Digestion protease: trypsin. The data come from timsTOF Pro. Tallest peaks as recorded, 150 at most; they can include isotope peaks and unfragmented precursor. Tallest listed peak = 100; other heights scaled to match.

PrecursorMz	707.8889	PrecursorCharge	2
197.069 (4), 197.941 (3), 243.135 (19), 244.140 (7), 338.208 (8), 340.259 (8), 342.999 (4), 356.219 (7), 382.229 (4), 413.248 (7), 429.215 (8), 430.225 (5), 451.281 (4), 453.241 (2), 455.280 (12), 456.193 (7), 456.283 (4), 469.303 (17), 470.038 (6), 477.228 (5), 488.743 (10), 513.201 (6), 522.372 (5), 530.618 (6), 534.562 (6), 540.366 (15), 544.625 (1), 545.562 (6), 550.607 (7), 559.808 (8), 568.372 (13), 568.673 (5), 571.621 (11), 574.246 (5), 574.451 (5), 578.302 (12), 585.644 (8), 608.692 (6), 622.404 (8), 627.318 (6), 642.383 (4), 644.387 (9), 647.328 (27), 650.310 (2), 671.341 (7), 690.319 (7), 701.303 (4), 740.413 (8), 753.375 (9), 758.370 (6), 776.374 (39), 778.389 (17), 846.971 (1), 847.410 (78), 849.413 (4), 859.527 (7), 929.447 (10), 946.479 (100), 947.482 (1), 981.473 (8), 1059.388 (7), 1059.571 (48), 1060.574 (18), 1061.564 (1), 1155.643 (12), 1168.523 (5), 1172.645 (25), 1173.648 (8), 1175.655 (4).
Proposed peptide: EILLVAEAVSNEK (0.99)
Formula: C62H107N15O22; Monoisotopic mass: 1413.7715 Da; Intensity explained: 60%; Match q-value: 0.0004; Observed mass: 1413.763 Da
Ions assigned: 243.135 is b(2); 244.140 is b(2) 13C; 338.208 is b(3)-18; 340.259 is int(ILL); 356.219 is b(3); 451.281 is b(4)-18; 469.303 is b(4); 477.228 is y(4); 568.372 is b(5); 647.328 is y(6); 758.370 is y(7)-18; 776.374 is y(7); 847.410 is y(8); 929.447 is y(9)-17; 946.479 is y(9); 947.482 is y(9) 13C; 1059.571 is y(10); 1060.574 is y(10) 13C; 1155.643 is y(11)-17; 1172.645 is y(11); 1173.648 is y(11) 13C